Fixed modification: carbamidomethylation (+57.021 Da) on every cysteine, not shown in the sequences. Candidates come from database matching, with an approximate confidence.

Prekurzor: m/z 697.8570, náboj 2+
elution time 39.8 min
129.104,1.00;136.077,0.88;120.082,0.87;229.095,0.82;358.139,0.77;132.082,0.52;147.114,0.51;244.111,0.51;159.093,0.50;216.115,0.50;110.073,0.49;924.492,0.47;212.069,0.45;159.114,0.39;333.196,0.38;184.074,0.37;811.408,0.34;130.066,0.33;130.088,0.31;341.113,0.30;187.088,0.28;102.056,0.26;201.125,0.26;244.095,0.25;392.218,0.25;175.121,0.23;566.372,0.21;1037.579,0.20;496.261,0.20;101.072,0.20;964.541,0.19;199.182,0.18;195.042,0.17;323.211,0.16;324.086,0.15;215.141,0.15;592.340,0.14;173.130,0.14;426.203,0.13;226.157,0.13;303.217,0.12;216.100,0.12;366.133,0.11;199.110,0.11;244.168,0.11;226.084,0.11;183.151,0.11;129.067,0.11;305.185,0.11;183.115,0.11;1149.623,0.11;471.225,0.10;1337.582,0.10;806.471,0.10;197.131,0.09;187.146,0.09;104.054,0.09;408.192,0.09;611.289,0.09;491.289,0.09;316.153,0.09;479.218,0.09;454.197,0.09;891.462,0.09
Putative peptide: NNEIILSDYWK
Chance of being right: 90%
Modified residues: none | Calculated mass: 1393.6878 Da | Mass error: +8.4 ppm | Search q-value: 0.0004 | From protein: Kelch protein K10 (PF3D7_1022600, Q8IJH9) | Residues: 732-742 | Order not shown by the fragments: L6-S7
Interpreted peaks: y(1) (147.114); y(2) (333.196); y(3) (496.261); y(4) (611.289); y(6) (811.408); y(7) (924.492); y(8) (1037.579); b(2) (229.095); b(3) (358.139); b(4) (471.225); y(1)-H2O (129.104); y(1)-NH3 (130.088); b(2)-NH3 (212.069); b(3)-NH3 (341.113); b(4)-NH3 (454.197); internal LSD (316.153); internal SDY (366.133); internal LSDY (479.218); imm E (102.056); imm Y (136.077); imm W (159.093)

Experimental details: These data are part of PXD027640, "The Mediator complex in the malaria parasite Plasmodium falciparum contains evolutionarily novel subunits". The material is from Plasmodium falciparum 3D7. Sample conditions: strain: 3D7; genotype: PfMed31 HA-tagged; treatment: bait: PfMed31-HA. Digestion protease: trypsin. The data come from Q Exactive.